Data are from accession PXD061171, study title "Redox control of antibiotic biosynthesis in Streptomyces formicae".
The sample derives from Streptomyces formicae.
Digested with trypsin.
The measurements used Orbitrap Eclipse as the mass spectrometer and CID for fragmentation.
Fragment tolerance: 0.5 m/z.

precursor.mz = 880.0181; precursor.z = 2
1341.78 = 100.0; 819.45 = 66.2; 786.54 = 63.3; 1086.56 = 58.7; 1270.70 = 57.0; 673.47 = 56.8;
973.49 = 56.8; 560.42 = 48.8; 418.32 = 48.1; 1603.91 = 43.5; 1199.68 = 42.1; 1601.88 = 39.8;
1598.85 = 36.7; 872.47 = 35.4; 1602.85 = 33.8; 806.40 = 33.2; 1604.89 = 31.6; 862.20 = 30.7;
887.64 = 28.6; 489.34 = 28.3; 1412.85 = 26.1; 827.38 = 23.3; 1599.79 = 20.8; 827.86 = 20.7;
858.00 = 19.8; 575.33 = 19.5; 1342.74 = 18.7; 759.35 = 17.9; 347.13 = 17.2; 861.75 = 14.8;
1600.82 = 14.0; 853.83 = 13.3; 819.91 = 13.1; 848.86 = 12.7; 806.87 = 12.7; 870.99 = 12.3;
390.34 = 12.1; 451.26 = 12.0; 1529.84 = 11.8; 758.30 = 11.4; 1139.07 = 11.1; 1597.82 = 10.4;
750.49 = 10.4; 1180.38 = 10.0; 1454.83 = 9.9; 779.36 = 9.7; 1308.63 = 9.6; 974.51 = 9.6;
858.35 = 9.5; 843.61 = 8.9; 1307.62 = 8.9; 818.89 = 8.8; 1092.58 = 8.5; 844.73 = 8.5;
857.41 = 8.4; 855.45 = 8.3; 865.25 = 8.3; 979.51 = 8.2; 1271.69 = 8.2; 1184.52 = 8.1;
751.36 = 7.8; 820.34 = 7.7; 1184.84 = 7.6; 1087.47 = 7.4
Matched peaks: y3 347.13, a1 390.34, b1 418.32, b2 489.34, b3 560.42, y5 575.33, b4 673.47, b5 786.54, y8-NH3 855.45, prec-H2O++ 870.99, y8 872.47, b6 887.64, y9 973.49, y9 13C 974.51, y10 1086.56, y10 13C 1087.47, b9 1184.84, y11 1199.68, y12 1270.70, y12 13C 1271.69, y13 1341.78, y13 13C 1342.74, b11 1412.85
Assignment: (tmtpro)-LAALITPAELDATR [secure]
Mods: a TMTpro tag on the N-terminus
Calculated monoisotopic mass: 1758.0212 Da
Mass error: +0.3 ppm
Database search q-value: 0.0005
Residues the ladder does not order: P7-E9, L10-D11, A12-R14